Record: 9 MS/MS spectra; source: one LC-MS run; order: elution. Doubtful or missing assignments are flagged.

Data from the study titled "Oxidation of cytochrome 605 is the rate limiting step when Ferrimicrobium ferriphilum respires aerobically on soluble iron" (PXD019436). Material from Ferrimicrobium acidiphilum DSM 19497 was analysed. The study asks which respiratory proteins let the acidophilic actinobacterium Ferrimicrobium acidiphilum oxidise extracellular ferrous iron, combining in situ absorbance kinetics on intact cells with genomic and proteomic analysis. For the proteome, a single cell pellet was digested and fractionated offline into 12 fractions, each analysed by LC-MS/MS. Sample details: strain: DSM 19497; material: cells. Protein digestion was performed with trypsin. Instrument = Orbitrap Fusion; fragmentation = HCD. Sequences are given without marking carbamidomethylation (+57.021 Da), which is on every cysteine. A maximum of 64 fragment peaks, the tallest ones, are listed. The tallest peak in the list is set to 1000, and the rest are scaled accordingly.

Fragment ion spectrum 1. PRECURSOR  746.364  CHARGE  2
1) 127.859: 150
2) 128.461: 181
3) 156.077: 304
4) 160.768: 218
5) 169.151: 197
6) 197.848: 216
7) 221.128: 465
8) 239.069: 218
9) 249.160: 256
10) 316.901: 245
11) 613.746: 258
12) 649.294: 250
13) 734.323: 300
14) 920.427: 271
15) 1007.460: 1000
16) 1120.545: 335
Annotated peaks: 734.32 is y6+, 920.43 is y8+, 1007.46 is y9+, 1120.55 is y10+
Possible peptides:
* VTGNLSSVAQ[Deamidated]QCAR (0.45)
* VTGNLSSVAQQ[Deamidated]CAR (0.45)
Source protein: Regulatory protein AsnC (asnC, A0A0D8FZ08)

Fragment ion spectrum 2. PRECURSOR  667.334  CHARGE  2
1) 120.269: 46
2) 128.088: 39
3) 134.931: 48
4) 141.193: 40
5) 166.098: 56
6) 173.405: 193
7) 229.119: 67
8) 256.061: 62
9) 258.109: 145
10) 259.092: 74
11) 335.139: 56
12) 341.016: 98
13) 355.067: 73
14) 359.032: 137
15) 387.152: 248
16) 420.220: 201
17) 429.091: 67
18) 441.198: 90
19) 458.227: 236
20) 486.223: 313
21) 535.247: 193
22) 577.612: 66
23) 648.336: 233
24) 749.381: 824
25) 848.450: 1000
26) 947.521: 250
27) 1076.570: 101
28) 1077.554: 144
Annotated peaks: 229.12 is int(Q[Deamidated]V), 258.11 is b3+, 259.09 is int(EQ[Deamidated]), 387.15 is b4+, 420.22 is y4+, 458.23 is a5+, 486.22 is b5+, 535.25 is y5+, 648.34 is y6+, 749.38 is y7+, 848.45 is y8+, 947.52 is y9+, 1076.57 is y10+
Possible peptides:
* AGEQ[Deamidated]VVTLDGSTR (0.98)
Source protein: Phenylalanine--tRNA ligase beta subunit (pheT, A0A0D8FSR6); Order taken from the database: A1-E3, G10-R13

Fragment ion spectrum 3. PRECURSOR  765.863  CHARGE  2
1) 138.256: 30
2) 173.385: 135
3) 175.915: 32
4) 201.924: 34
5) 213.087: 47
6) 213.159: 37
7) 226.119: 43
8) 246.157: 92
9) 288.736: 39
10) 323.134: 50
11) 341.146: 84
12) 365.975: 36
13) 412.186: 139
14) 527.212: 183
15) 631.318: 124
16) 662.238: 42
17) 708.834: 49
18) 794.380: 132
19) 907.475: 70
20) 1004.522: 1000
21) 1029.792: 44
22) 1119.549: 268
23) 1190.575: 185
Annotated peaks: 213.09 is b2+, 226.12 is int(PQ), 246.16 is y2+, 323.13 is b3-H2O+, 341.15 is b3+, 412.19 is b4+, 527.21 is b5+, 631.32 is y6+, 794.38 is y7+, 907.48 is y8+, 1004.52 is y9+, 1119.55 is y10+, 1190.58 is y11+
Possible peptides:
* DPQADPLYGVNN[Deamidated]AR (0.75)
* DPQADPLYGVN[Deamidated]NAR (0.20)
Source protein: N,N-dimethylformamidase beta subunit-like C-terminal domain-containing protein (FEAC_25180, A0A0D8FRJ6)

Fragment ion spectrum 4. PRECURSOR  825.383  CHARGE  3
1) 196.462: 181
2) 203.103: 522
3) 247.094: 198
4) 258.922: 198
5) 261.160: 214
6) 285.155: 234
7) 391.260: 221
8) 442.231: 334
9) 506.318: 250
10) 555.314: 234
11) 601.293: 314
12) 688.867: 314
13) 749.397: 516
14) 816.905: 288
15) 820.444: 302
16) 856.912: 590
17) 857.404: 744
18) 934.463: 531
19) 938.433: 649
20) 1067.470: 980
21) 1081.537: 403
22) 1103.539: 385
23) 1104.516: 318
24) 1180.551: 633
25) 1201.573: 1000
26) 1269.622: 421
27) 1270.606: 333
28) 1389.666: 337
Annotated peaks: 506.32 is y4+, 749.40 is y7+, 820.44 is y8+, 856.91 is y16++, 934.46 is y9+, 1081.54 is y10+, 1269.62 is y12+
Possible peptides:
* AVTTMEEPQAM[Oxidation]STFNAGDAAFLR (0.80)

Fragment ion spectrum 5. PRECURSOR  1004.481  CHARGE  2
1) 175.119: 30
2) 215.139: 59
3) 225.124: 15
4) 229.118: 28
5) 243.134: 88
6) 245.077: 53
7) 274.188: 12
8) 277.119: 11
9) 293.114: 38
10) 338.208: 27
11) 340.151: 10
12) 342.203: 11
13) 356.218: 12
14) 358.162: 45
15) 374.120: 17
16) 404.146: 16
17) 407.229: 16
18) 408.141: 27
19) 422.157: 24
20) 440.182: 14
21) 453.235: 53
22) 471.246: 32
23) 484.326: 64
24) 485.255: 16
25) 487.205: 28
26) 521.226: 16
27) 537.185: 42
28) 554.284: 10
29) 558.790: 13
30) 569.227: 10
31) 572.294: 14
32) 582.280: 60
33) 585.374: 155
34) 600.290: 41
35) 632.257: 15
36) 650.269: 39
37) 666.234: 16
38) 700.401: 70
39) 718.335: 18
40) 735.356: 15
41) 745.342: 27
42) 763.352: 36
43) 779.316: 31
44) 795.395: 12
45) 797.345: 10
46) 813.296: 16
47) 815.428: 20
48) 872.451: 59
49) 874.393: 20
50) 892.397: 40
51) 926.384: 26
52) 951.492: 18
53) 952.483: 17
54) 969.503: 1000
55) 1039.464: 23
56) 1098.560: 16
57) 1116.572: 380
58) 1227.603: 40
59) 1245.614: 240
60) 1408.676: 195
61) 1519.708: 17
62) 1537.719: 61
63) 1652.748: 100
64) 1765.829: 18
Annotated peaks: 175.12 is y1+, 215.14 is a2+, 225.12 is b2-H2O+, 229.12 is int(LN[Deamidated]), 243.13 is b2+, 245.08 is int(N[Deamidated]E), 274.19 is y2+, 277.12 is int(EF), 293.11 is int(EY), 338.21 is b3-H2O+, 340.15 is int(LN[Deamidated]E-H2O), 342.20 is int(LLN[Deamidated]), 356.22 is b3+, 358.16 is int(LN[Deamidated]E), 404.15 is int(EYE-H2O), 408.14 is int(N[Deamidated]EY), 422.16 is int(EYE), 440.18 is int(YEF), 453.24 is b4-H2O+, 471.25 is b4+, 484.33 is y4+, 485.26 is y9++, 521.23 is int(LN[Deamidated]EY), 537.19 is int(N[Deamidated]EYE), 558.79 is y10++, 569.23 is int(EYEF), 572.29 is a5+, 582.28 is b5-H2O+, 585.37 is y5+, 600.29 is b5+, 700.40 is y6+, 735.36 is a6+, 745.34 is b6-H2O+, 763.35 is b6+, 815.43 is y7+, 872.45 is y8+, 874.39 is b7-H2O+, 892.40 is b7+, 951.49 is y9-H2O+, 952.48 is y9-NH3+, 969.50 is y9+, 1039.46 is b8+, 1098.56 is y10-H2O+, 1116.57 is y10+, 1227.60 is y11-H2O+, 1245.61 is y11+, 1408.68 is y12+, 1519.71 is y13-H2O+, 1537.72 is y13+, 1652.75 is y14+, 1765.83 is y15+
Possible peptides:
* ELLN[Deamidated]EYEFPGDDTPIVR (0.99)
Source protein: Elongation factor Tu (tuf, A0A0D8FWX0); Order taken from the database: E1-L2, P14-I15

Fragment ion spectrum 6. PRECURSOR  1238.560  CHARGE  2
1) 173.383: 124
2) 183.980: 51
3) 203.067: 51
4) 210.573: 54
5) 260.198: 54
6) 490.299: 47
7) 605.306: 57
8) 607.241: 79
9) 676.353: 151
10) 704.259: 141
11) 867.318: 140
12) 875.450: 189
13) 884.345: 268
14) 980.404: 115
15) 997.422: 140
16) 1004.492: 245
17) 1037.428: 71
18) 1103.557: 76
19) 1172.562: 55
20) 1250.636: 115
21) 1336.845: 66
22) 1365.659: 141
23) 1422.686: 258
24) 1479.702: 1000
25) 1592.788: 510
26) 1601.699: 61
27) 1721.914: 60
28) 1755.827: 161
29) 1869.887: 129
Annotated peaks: 203.07 is b2+, 260.20 is y2+, 607.24 is b5+, 676.35 is y6+, 704.26 is b6-NH3+, 867.32 is b7-NH3+, 875.45 is y8+, 884.35 is b7+, 980.40 is b8-NH3+, 997.42 is b8+, 1004.49 is y9+, 1037.43 is b9-NH3+, 1103.56 is y10+, 1250.64 is y11+, 1365.66 is y12+, 1422.69 is y13+, 1479.70 is y14+, 1592.79 is y15+, 1601.70 is b14+, 1755.83 is y16+, 1869.89 is y17+
Possible peptides:
* SDQ[Deamidated]FQNYIGGDFVEAQADETLK (0.70)
* SDQFQ[Deamidated]NYIGGDFVEAQADETLK (0.25)
Source protein: Gamma-aminobutyraldehyde dehydrogenase (prr, A0A0D8FY51)

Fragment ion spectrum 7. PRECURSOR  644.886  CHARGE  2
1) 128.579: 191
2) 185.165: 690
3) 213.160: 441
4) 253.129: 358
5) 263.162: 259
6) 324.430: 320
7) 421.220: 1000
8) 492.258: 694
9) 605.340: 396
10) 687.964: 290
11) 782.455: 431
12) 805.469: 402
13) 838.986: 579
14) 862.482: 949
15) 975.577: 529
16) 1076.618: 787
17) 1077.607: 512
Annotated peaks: 185.17 is a2+, 213.16 is b2+, 253.13 is y2+, 421.22 is y4+, 492.26 is y5+, 605.34 is y6+, 805.47 is y8+, 862.48 is y9+, 975.58 is y10+, 1076.62 is y11+
Possible peptides:
* VITLGSLLAPAPH (0.99)
Source protein: PAC2 family protein (FEAC_07250, A0A0D8FWE7); Peptide ends: one end was not made by the enzyme; Order taken from the database: V1-I2, S6-L7, P10-A11, P12-H13

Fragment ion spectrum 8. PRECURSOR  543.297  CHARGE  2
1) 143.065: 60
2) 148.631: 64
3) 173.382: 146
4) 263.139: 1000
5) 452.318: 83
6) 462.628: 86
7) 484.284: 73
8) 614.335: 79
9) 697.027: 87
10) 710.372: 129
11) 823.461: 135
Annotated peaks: 263.14 is y2+, 484.28 is b5+, 710.37 is b7+, 823.46 is b8+
Possible peptides:
* VLAEAEPIPF (0.75)

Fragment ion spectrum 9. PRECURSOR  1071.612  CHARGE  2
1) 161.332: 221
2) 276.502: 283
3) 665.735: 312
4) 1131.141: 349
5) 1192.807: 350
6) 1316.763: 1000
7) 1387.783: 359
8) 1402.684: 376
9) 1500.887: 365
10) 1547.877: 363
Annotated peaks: 1316.76 is y12+, 1387.78 is y13+, 1500.89 is y14+
Possible peptides:
* SDNLVIIAPVAIAAITQ[Deamidated]YLR (0.50)